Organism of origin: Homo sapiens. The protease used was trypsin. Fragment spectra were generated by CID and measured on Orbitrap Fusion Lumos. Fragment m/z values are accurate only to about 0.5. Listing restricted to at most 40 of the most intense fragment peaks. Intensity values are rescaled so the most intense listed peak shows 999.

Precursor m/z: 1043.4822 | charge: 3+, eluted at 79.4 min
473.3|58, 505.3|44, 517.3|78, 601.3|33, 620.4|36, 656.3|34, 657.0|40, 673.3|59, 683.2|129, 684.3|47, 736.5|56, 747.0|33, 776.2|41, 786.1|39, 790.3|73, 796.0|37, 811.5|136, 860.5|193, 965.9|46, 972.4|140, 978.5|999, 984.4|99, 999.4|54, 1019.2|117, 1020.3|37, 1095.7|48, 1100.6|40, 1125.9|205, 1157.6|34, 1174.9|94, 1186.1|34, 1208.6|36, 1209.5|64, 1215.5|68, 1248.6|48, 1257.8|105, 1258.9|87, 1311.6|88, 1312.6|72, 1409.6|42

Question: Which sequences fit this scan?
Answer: (tmt)-TGEPS(ph)PPHDILHEPPDVVS(ph)DDEK(tmt) (confident)

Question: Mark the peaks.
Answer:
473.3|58 ?, 505.3|44 y2, 517.3|78 b3, 601.3|33 ?, 620.4|36 y3, 656.3|34 ?, 657.0|40 ?, 673.3|59 ?, 683.2|129 b5-H3PO4, 684.3|47 b5-H3PO4 iso1, 736.5|56 ?, 747.0|33 b12-H3PO4++, 776.2|41 ?, 786.1|39 ?, 790.3|73 ?, 796.0|37 b12++, 811.5|136 b13-H3PO4++, 860.5|193 b13++ or b6-H2O, 965.9|46 b16-H3PO4++, 972.4|140 ?, 978.5|999 ?, 984.4|99 y6-NH3, 999.4|54 ?, 1019.2|117 ?, 1020.3|37 ?, 1095.7|48 ?, 1100.6|40 y7, 1125.9|205 y18-H3PO4++ or y17++, 1157.6|34 ?, 1174.9|94 y18++, 1186.1|34 ?, 1208.6|36 ?, 1209.5|64 ?, 1215.5|68 y8, 1248.6|48 ?, 1257.8|105 y20-H3PO4++ or y19++, 1258.9|87 ?, 1311.6|88 y10-H3PO4, 1312.6|72 ?, 1409.6|42 y10

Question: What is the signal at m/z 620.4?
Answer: Peak m/z 620.4 -> y3: the last 3 residues (DEK), charge 1+.

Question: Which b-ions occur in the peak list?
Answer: b3 and b12.